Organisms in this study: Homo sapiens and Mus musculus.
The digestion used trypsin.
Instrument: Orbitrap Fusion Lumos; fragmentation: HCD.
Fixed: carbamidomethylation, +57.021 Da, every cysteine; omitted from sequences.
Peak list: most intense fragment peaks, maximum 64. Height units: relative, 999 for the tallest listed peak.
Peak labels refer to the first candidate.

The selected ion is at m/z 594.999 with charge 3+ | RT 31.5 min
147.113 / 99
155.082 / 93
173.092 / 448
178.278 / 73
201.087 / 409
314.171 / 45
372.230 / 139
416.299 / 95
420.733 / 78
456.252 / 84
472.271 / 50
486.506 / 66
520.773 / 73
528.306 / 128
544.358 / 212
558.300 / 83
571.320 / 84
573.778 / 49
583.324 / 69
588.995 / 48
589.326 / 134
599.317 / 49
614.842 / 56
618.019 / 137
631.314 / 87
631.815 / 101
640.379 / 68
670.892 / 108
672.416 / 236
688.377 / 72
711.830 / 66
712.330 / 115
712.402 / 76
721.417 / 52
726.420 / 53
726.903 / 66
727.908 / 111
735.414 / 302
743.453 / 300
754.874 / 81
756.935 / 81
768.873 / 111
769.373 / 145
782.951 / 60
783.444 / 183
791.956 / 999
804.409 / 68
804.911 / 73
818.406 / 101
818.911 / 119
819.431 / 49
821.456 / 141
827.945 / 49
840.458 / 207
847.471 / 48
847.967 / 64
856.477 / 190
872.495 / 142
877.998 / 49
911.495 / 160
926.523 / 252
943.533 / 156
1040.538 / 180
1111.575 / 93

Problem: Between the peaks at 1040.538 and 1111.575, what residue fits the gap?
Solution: Observed 71.037, residue mass 71.037, matched to alanine (A).

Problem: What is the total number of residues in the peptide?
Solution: The peptide is 15 residues long.

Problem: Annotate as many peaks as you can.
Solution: 147.113 = y1 +K, 416.299 = y3 +LR, 544.358 = y4 +Q, 672.416 = y5 +Q, 743.453 = y6 +A, 372.230 = y6 2+, 872.495 = y7 +E, 943.533 = y8 +A, 472.271 = y8 2+, 670.892 = y11 2+ +RLQ, 735.414 = y12 2+ +E, 791.956 = y13 2+ +L, 528.306 = y13 3+, 856.477 = y14 2+ +E, 201.087 = b2 +AE, 314.171 = b3 +L, 599.317 = b5 +ER, 712.402 = b6 +L, 840.458 = b7 +Q, 420.733 = b7 2+, 911.495 = b8 +A, 456.252 = b8 2+, 1040.538 = b9 +E, 520.773 = b9 2+, 1111.575 = b10 +A, 726.420 = y6-NH3, 726.903 = y12-NH3 2+, 782.951 = y13-H2O 2+, 783.444 = y13-NH3 2+, 847.471 = y14-H2O 2+, 847.967 = y14-NH3 2+, 173.092 = a2, 571.320 = a5, 588.995 = precursor-H2O 3+, 589.326 = precursor-NH3 3+

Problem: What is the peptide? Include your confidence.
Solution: AELERLQAEAQQLRK
P(correct): 0.99